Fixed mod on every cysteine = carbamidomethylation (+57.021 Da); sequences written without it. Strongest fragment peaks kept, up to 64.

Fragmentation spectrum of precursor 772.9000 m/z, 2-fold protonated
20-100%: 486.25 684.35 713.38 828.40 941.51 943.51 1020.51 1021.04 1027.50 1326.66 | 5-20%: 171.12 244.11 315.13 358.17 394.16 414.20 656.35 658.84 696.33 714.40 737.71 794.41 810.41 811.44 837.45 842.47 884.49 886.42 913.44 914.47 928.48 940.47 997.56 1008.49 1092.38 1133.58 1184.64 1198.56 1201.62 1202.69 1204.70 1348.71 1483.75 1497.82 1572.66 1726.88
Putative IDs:
  EKDILNDLRDEGK (very low)
Peak annotations:
828.40 → b7
713.38 → b6
941.51 → b8
486.25 → b4
810.41 → b7-18

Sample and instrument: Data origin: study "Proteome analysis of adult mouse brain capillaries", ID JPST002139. The biological source of the sample is Mus musculus. Recorded for this sample: time: adult. enzyme=trypsin. Spectra were acquired on TripleTOF 5600.